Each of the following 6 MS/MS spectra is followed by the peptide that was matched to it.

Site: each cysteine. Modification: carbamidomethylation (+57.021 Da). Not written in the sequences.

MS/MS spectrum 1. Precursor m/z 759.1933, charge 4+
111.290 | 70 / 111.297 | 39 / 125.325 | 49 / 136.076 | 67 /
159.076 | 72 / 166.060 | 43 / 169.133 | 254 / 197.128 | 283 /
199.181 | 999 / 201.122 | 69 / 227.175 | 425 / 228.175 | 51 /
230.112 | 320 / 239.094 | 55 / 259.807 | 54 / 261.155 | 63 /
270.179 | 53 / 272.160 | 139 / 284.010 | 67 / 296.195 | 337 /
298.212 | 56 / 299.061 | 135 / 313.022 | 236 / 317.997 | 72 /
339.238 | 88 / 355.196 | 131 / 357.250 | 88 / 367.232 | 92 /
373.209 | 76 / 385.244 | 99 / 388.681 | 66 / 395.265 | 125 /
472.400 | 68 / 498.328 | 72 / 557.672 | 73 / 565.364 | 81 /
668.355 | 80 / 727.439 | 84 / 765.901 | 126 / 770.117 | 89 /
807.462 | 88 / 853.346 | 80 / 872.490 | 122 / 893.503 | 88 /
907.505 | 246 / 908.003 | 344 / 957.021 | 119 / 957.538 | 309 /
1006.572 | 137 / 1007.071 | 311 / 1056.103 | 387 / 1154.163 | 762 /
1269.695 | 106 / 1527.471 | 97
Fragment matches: 136.076: immonium Y | 159.076: int SA | 169.133: int PV-28 | 197.128: int PV | 199.181: a2 | 201.122: int LS | 227.175: b2 | 230.112: int TQ | 261.155: y2 | 270.179: int VVA | 272.160: int LSA | 296.195: b3-18 | 298.212: int VVV | 357.250: a4 | 367.232: b4-18 | 373.209: int SAIT | 385.244: b4 | 395.265: int PVVV | 498.328: b5 | 727.439: b7 | 765.901: y13^2 | 807.462: b8-17 | 907.505: y16^2 | 908.003: y16^2 isotope | 1006.572: y18^2 | 1007.071: y18^2 isotope | 1056.103: y19^2 | 1154.163: y21^2
Suggested sequence: ILSAITQPVVVVAIVGLYRTGKSYLMNK
Chance of being right: 0.90
Explained intensity: 71%
Bond coverage: 9 of 27

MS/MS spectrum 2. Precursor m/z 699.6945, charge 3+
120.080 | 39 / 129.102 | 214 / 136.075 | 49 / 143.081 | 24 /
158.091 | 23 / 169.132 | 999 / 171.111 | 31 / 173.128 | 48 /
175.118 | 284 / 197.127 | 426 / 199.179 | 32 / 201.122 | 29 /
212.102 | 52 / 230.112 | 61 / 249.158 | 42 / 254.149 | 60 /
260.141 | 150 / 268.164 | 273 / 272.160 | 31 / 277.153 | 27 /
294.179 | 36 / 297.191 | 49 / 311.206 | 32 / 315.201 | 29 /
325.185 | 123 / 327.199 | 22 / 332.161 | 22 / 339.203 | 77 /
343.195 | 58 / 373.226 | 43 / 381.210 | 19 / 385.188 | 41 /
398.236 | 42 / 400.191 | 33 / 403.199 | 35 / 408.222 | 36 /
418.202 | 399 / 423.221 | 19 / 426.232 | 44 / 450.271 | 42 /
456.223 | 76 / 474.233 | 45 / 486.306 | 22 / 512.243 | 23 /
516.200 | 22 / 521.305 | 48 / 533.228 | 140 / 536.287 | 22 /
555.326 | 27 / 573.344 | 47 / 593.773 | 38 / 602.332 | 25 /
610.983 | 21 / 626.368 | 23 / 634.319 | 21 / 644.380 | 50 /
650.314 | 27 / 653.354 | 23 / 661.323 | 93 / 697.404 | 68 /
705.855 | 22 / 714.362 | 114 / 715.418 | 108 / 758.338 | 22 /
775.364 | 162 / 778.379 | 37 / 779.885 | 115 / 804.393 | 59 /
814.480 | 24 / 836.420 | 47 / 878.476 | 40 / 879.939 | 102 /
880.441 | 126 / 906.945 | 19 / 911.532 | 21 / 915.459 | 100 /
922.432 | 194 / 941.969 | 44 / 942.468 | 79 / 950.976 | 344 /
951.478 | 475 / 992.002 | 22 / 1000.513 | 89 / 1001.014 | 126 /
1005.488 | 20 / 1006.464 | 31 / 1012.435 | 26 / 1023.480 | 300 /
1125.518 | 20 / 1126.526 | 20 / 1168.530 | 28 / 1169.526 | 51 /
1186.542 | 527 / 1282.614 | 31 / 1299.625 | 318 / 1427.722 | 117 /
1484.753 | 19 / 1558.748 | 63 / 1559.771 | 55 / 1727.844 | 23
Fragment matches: 120.080: immonium F | 136.075: immonium Y | 143.081: int AA | 158.091: y1-17 | 169.132: a2 | 171.111: int VA | 173.128: int SI-28 | 175.118: y1 | 197.127: b2 | 201.122: int SI | 212.102: int AAS-18 | 230.112: int AAS | 249.158: int IY-28 | 254.149: int ASI-18 | 260.141: int MK | 268.164: b3 | 272.160: int ASI | 277.153: int IY | 311.206: a4 | 332.161: int SIM | 339.203: b4 | 343.195: int AASI | 373.226: int IMK | 398.236: a5 | 400.191: y3-18 | 403.199: int ASIM | 408.222: b5-18 | 418.202: y3 | 426.232: b5 | 486.306: int IMKI | 512.243: y8^2 | 516.200: y4-17 | 521.305: b6-18 | 533.228: y4 | 536.287: int MKIY | 593.773: y9^2 | 634.319: y16^3 | 650.314: y10^2 | 661.323: y5 | 705.855: y11-17^2 | 714.362: y11^2 | 758.338: y6-17 | 775.364: y6 | 779.885: y12^2 | 836.420: y13^2 | 879.939: y14^2 | 880.441: y14^2 isotope | 906.945: y15-17^2 | 911.532: b9 | 915.459: y15^2 | 922.432: y7 | 941.969: y16-18^2 | 942.468: y16-17^2 | 950.976: y16^2 | 951.478: y16^2 isotope | 992.002: y17-17^2 | 1000.513: y17^2 | 1001.014: y17^2 isotope | 1023.480: y8 | 1168.530: y9-18 | 1186.542: y9 | 1299.625: y10 | 1427.722: y11 | 1558.748: y12
Suggested sequence: PVAASIMKIYTFNKDQDR
Chance of being right: 0.99
Explained intensity: 82%
Bond coverage: 16 of 17
Protein: UBX domain-containing protein 6 (UBXN6, Q9BZV1)
Position in protein: 153-170

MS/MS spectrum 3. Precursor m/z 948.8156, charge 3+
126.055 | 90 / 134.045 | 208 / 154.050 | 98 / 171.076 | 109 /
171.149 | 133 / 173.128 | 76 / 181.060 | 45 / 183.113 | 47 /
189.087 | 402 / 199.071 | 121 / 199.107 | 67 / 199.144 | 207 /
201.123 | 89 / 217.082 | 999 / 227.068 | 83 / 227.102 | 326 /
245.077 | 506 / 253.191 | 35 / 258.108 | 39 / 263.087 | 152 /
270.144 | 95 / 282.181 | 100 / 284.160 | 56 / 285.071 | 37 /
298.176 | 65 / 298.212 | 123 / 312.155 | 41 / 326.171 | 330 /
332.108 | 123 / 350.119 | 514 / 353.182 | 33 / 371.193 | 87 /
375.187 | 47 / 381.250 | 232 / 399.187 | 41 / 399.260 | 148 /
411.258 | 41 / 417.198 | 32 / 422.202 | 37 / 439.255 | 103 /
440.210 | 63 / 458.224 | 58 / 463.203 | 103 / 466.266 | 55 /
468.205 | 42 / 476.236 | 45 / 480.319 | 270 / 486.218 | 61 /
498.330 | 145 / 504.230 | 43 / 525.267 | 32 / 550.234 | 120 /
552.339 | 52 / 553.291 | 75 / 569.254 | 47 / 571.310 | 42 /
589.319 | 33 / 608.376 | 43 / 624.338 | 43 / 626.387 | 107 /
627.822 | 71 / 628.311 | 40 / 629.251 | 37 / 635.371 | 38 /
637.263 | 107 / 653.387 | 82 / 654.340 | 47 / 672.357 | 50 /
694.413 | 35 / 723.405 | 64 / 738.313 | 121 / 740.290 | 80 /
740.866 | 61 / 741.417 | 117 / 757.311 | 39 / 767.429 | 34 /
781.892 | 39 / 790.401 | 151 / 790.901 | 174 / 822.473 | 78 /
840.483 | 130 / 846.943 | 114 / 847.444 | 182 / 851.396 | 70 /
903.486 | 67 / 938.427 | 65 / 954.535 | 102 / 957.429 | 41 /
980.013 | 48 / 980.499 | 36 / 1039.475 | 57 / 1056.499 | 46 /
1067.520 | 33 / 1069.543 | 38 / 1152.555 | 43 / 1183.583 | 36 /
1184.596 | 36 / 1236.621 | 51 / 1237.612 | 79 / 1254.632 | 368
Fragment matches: 134.045: y1 | 171.076: int TS-18 | 171.149: a2 | 173.128: int VT-28 | 183.113: int VT-18 | 189.087: int TS | 199.071: int SE-18 | 199.107: int PE-28 | 199.144: b2 | 201.123: int VT | 217.082: int SE | 227.102: int PE | 245.077: y2-18 | 263.087: y2 | 298.212: b3 | 326.171: int PEV | 332.108: y3-18 | 350.119: y3 | 375.187: int SSIS | 381.250: b4-18 | 399.260: b4 | 417.198: int SISE | 439.255: int PEVI | 463.203: y4 | 480.319: b5-18 | 498.330: b5 | 550.234: y5 | 552.339: int PEVIL | 608.376: b6-18 | 626.387: b6 | 637.263: y6 | 653.387: int PEVILT | 723.405: b7-18 | 738.313: y7 | 741.417: b7 | 822.473: b8-18 | 840.483: b8 | 851.396: y8 | 938.427: y9 | 954.535: b9 | 1039.475: y10 | 1069.543: b10 | 1152.555: y11 | 1183.583: b11 | 1184.596: b11 isotope | 1236.621: b12-18 | 1237.612: b12-17 | 1254.632: b12
Suggested sequence: VVVTVQDVNDNAPEVILTSLTSSISED
Chance of being right: 0.99
Explained intensity: 71%
Bond coverage: 22 of 26
Protein: Protocadherin gamma-A5 (PCDHGA5, Q9Y5G8)
Position in protein: 333-359

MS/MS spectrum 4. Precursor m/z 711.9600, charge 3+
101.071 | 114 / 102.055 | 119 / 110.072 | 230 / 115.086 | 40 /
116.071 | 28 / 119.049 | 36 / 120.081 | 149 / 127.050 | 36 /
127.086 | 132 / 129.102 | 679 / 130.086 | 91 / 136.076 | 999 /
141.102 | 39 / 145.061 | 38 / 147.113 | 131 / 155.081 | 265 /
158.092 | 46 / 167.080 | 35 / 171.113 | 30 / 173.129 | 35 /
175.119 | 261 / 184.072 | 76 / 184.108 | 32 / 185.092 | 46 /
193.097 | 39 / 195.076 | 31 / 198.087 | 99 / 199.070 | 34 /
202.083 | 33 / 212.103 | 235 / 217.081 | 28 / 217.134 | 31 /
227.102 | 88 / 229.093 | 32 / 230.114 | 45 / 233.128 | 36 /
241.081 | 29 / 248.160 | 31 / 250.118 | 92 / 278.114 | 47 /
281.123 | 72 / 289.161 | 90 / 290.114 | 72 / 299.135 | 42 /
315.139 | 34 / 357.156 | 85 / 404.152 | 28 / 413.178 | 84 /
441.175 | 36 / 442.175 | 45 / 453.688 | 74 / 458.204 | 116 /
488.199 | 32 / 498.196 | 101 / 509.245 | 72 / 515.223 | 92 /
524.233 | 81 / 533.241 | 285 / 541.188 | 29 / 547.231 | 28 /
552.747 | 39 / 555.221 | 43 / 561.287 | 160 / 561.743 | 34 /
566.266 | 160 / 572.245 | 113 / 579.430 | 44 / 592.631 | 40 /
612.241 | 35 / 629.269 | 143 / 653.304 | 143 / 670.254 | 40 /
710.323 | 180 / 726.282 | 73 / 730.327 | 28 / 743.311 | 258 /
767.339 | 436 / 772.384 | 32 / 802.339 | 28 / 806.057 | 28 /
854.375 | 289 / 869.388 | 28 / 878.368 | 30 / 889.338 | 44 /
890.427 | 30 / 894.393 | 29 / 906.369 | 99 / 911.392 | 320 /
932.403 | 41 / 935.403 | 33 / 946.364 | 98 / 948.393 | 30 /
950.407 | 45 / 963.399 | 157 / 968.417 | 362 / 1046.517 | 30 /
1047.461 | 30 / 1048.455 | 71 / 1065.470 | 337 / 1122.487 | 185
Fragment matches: 127.050: int GS-18 | 127.086: int GP-28 | 136.076: immonium Y | 145.061: int GS | 155.081: int GP | 158.092: y1-17 | 175.119: y1 | 184.072: int GGS-18 | 202.083: int GGS | 212.103: int GGP | 229.093: int GGN | 250.118: int NY-28 | 278.114: int NY | 289.161: y3 | 299.135: int PGGS | 413.178: int PGGSGG | 509.245: y5 | 524.233: y13-18^2 | 533.241: y13^2 | 552.747: y14-18^2 | 561.743: y14^2 | 566.266: y6 | 653.304: y7 | 710.323: y8 | 767.339: y9 | 854.375: y10 | 911.392: y11 | 935.403: y22-18^2 | 950.407: y12-18 | 968.417: y12 | 1047.461: y13-18 | 1048.455: y13-17 | 1065.470: y13 | 1122.487: y14
Suggested sequence: [Acetyl]-M[Oxidation]GGPYGGGNYGPGGSGGSGGYGGR
Chance of being right: 0.99
Explained intensity: 54%
Bond coverage: 12 of 23
Protein: Heterogeneous nuclear ribonucleoproteins A2/B1 (HNRNPA2B1, P22626)
Position in protein: 327-350

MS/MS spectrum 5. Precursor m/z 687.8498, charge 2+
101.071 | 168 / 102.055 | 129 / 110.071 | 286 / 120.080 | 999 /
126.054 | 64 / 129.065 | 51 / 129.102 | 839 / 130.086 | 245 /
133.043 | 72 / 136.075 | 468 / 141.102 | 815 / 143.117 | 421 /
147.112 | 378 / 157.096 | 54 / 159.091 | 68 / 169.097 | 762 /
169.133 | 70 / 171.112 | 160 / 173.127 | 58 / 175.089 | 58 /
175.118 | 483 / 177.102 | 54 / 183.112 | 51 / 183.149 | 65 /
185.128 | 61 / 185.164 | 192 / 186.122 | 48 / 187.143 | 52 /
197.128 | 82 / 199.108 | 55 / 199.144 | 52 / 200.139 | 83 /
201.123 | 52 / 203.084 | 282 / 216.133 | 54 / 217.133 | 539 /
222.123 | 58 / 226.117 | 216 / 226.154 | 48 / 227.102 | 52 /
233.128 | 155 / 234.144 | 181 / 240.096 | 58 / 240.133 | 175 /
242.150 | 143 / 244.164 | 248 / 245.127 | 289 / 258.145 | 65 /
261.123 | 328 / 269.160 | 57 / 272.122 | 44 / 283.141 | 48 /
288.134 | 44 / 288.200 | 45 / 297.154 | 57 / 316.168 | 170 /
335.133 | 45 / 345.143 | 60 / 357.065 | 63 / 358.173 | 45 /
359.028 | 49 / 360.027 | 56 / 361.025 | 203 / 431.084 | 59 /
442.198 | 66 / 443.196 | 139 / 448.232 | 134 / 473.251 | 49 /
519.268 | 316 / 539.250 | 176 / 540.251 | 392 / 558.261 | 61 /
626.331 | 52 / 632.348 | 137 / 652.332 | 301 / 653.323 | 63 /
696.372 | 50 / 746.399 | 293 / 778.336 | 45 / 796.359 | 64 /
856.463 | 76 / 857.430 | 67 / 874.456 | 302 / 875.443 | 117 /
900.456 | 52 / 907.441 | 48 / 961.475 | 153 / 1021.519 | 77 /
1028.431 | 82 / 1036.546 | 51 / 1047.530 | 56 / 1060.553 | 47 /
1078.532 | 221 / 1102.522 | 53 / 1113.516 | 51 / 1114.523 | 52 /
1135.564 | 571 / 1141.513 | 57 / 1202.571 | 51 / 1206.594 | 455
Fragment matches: 101.071: immonium Q | 120.080: immonium F | 133.043: immonium C(cam) | 141.102: a2 | 169.097: b2 | 175.118: y1 | 222.123: b3-18 | 226.117: int PAG | 240.133: b3 | 269.160: a4 | 283.141: int PAGG | 288.200: y2 | 297.154: b4 | 448.232: y3 | 519.268: y4 | 558.261: int PAGGFQ | 632.348: y5 | 652.332: y12^2 | 746.399: y6 | 857.430: y7-17 | 874.456: y7 | 1021.519: y8 | 1078.532: y9 | 1135.564: y10 | 1206.594: y11
Suggested sequence: APAGGFQNIACLR
Chance of being right: 0.99
Explained intensity: 42%
Bond coverage: 12 of 12
Protein: tRNA (guanine-N(7)-)-methyltransferase (METTL1, Q9UBP6)
Position in protein: 126-138

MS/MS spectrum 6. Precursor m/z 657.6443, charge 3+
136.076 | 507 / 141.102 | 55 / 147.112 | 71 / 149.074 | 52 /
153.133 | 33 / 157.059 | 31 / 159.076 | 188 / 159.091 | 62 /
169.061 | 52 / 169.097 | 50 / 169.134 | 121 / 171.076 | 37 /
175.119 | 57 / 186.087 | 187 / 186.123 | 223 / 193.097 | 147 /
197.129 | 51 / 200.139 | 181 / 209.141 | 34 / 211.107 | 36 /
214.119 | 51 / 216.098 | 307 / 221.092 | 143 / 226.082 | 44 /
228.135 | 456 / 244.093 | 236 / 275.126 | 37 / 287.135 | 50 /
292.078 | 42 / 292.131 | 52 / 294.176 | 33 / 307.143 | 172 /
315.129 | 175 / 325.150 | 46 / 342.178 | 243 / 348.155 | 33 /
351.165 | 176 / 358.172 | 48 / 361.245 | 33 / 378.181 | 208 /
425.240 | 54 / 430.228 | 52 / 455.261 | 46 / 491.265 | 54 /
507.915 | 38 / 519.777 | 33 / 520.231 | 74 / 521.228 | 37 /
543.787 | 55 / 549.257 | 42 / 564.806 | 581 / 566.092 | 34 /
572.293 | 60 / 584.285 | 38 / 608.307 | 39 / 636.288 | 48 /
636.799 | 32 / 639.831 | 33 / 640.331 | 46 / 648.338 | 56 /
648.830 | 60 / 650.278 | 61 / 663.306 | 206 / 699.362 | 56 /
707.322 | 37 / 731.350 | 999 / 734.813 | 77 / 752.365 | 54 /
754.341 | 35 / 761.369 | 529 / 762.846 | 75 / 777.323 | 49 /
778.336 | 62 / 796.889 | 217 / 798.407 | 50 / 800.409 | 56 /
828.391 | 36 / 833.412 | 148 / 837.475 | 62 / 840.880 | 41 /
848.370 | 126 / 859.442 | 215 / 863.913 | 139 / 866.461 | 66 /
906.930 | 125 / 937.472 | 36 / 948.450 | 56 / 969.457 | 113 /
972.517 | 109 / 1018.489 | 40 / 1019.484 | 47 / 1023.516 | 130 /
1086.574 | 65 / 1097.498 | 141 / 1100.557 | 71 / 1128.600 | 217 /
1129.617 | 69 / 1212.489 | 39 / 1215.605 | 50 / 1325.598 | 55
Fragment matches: 136.076: immonium Y | 147.112: y1 | 159.076: b2 | 216.098: b3 | 292.131: int AGY | 307.143: y2 | 378.181: y3 | 425.240: int PVLD | 491.265: y4 | 549.257: y9^2 | 663.306: y11^2 | 699.362: y6 | 752.365: y13-18^2 | 761.369: y13^2 | 796.889: y14^2 | 800.409: y7 | 906.930: y16^2 | 937.472: y8 | 1097.498: y9 | 1325.598: y11
Suggested sequence: SAGYAPVLDCHTAHIACK
Chance of being right: 0.99
Explained intensity: 28%
Bond coverage: 13 of 17
Protein: Elongation factor 1-alpha 1 (EEF1A1, P68104)
Position in protein: 354-371

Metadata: In terms of species, the sample is from Homo sapiens. The fragments were produced by HCD.